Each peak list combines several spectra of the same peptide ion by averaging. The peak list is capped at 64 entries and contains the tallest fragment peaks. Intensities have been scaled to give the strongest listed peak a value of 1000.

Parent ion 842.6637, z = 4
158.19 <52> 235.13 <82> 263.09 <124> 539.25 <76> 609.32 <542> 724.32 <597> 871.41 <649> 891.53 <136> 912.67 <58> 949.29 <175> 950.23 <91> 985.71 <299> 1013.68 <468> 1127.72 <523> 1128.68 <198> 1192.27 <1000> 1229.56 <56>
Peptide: LDALAGSHPIEVDIN[+0.9840]HVDEIDEIFDAISYR 0.90
Modified residues: deamidation on N15
Formula: C149H227N37O52
Monoisotopic mass: 3366.6256 Da
Explained intensity: 84%
Fragment matches:
158.19 <52>(y(1)-NH3) 235.13 <82>(?) 263.09 <124>(?) 539.25 <76>(?) 609.32 <542>(y(5)) 724.32 <597>(y(6)) 871.41 <649>(y(7)) 891.53 <136>(?) 912.67 <58>(?) 949.29 <175>(b(18)(2+)) 950.23 <91>(?) 985.71 <299>(y(26)(3+)) 1013.68 <468>(b(19)(2+)) 1127.72 <523>(b(21)(2+)) 1128.68 <198>(?) 1192.27 <1000>(b(22)(2+)) 1229.56 <56>(?)

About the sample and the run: Sample: Zea mays. Tandem mass spectra were obtained by HCD. Expect fragment mass errors of up to 0.5 m/z.